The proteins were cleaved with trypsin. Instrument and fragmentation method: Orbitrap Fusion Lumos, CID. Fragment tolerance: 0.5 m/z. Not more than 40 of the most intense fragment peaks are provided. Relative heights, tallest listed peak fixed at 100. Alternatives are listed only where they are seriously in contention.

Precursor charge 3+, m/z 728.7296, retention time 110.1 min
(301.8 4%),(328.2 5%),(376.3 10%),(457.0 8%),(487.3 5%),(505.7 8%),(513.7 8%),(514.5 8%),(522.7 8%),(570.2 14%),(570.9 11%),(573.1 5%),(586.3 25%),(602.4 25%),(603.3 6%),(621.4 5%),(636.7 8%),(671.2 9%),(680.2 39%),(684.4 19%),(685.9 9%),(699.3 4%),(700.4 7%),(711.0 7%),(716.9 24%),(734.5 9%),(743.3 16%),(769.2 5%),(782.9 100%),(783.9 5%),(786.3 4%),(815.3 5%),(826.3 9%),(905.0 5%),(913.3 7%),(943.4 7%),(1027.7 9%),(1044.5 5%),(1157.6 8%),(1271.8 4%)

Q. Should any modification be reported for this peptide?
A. Yes, the peptide is modified: a TMT 6/10/11-plex tag on the N-terminus, phosphorylation on S13 and a TMT 6/10/11-plex tag on K16.

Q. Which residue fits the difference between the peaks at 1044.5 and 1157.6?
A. The step is 113.1; leucine or isoleucine (L/I) has residue mass 113.1 and matches it.

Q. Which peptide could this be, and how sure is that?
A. [TMT6plex]-SLGVLPFTLNSGS[Phospho]PEK[TMT6plex] (confidence 99%)

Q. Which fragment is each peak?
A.
301.8,y3++
376.3,y1
457.0,y6++
513.7,b8-H2O++
522.7,b8++
570.9,y8++
586.3,b4
602.4,y3
603.3,y3 isotope
621.4,y9++
636.7,b10++
671.2,y4-H3PO4 or b11-H2O++
680.2,b11++
685.9,y10-H2O++
734.5,y11-H2O++
743.3,y11++ or b13-H3PO4++
769.2,y4
782.9,b13-H2O++
815.3,y6-H3PO4
826.3,y5
905.0,b15++
913.3,y6
943.4,b7
1027.7,y7
1044.5,b8
1157.6,b9
1271.8,b10

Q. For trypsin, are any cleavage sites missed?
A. Missed cleavages: none.